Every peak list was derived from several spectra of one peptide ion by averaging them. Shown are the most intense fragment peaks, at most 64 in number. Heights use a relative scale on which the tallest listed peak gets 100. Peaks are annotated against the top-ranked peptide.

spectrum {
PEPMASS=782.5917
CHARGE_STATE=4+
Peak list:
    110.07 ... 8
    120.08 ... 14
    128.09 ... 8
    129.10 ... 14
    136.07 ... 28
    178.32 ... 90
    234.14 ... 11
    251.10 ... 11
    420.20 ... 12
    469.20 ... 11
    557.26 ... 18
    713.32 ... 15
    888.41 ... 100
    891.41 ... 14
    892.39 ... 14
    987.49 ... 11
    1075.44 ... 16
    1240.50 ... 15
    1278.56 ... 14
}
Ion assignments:
y2 +SK	234.14
y4 +GE	420.20
y5 +H	557.26
y8 +PAY	888.41
y9 +V	987.49
y12 +GSM[Oxidation]	1278.56
y13^2 +F	713.32
b8	891.41
b11 +DSM[Oxidation]	1240.50
y1-H2O	129.10
b10-H2O	1075.44
immonium H	110.07
immonium F	120.08
immonium Y	136.07
Shortlist: {"AFEHTAAYDSM[Oxidation]IAN[Deamidated]YFGSM[Oxidation]VPAYHGESK": "probable, 90%"}
Mods: oxidation on M11, deamidation on N14 and oxidation on M19
Elemental formula: C139H195N33O46S2
Backbone bonds with an ion: 9 of 27
Taxon: Escherichia coli

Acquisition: Organism: Escherichia coli. The experiment used HCD for fragmentation.